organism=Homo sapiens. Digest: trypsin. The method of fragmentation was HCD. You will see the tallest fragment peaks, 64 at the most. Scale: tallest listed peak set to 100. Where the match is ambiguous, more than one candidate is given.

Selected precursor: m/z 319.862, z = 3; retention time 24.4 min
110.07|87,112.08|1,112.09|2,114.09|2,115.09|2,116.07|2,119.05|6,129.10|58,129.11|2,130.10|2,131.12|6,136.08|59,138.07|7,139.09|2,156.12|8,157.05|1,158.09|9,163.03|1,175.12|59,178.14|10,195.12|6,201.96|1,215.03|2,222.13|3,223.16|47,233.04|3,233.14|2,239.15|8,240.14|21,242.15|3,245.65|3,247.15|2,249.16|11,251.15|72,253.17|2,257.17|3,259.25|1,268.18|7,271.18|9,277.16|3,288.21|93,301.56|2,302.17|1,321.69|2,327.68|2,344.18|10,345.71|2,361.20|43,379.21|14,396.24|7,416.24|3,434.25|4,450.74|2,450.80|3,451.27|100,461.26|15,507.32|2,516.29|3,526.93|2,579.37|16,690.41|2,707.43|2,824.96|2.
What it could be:
1) HLQKYLR, probability 99%
Molecular formula: C44H72N14O10; Share of listed intensity explained: 74%; Cleavages seen: 5 of 6; Order taken from the database: H1-L2
Fragment annotation:
- 110.07: immonium H
- 112.09: immonium R-NH3
- 129.11: immonium R
- 136.08: immonium Y
- 158.09: y1-NH3
- 175.12: y1
- 223.16: a2
- 233.14: b2-H2O
- 242.15: int(LQ)
- 245.65: b4-NH3++
- 249.16: int(YL-CO)
- 251.15: b2
- 257.17: int(QK)
- 271.18: y2-NH3
- 277.16: int(YL)
- 288.21: y2
- 345.71: y5-NH3++
- 361.20: b3-H2O
- 379.21: b3
- 434.25: y3-NH3
- 451.27: y3
- 579.37: y4
- 690.41: y5-NH3
- 707.43: y5